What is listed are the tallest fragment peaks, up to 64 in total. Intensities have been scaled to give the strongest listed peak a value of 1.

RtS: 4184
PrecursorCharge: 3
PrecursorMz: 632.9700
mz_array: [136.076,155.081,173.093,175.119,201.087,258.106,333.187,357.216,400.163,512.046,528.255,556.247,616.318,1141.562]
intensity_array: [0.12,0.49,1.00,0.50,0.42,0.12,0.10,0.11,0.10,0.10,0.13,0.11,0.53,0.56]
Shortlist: {"AEGVDFHPADEIPWSAR": "90%"}
Modifications: none
Calculated mass: 1895.8802 Da
Precursor error: +4.2 ppm
Cleavages seen: 6 of 16
Stretches of unproven order: A1-E2, V4-H7, P8-I12, P13-W14, S15-A16
Annotated peaks: 173.093 a2; 175.119 y1; 201.087 b2; 258.106 b3; 333.187 y3; 400.163 internal-DFH; 616.318 y5; 1141.562 y10

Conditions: Material from Microbacterium sp. was analysed. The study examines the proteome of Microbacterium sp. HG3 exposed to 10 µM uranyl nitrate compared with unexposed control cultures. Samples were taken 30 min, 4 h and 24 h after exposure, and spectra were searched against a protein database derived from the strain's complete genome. Conditions of this sample: strain: HG3. The digest was prepared with trypsin. Acquisition instrument: Q Exactive HF.